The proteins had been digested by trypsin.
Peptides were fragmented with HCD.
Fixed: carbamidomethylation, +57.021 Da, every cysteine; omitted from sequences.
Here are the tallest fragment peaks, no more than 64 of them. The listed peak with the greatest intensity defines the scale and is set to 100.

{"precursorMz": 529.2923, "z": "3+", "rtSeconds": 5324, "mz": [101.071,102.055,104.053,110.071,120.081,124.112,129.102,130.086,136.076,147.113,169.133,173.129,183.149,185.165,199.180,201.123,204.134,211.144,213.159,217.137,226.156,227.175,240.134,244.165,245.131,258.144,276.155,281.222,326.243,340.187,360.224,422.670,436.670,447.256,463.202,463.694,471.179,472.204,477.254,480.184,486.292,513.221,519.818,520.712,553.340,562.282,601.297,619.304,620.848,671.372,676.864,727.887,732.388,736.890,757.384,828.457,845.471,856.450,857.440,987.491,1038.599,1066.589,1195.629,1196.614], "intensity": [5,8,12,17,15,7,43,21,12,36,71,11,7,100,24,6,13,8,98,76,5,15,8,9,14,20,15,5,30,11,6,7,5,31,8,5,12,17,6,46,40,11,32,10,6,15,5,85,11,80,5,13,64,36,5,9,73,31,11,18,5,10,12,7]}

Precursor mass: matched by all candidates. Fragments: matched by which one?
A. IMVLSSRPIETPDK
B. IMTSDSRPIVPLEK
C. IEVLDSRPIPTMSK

B; IMTSDSRPIVPLEK. Matching the b and y ions to the spectrum gives 4 for A, 8 for B and 3 for C.

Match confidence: 0.99
Peak annotations:
y12++	671.372
a2+	217.137
y1-H2O+	129.102
y4+	486.292
y1+	147.113
y13++	736.890
y9++	519.818
y1-NH3+	130.086
y2-H2O+	258.144
y2+	276.155
b2+	245.131
y13-H2O++	727.887
M immonium	104.053
int PLE	340.187
y11++	620.848
E immonium	102.055
Another precursor seems to contribute: VIILGDSGVGK, charge 2, m/z 529.32; its peaks: y2+ 204.134, b2+ 213.159, b3+ 326.243, y4+ 360.224, y5+ 447.256, y6+ 562.282, y7+ 619.304, y8+ 732.388, y9+ 845.471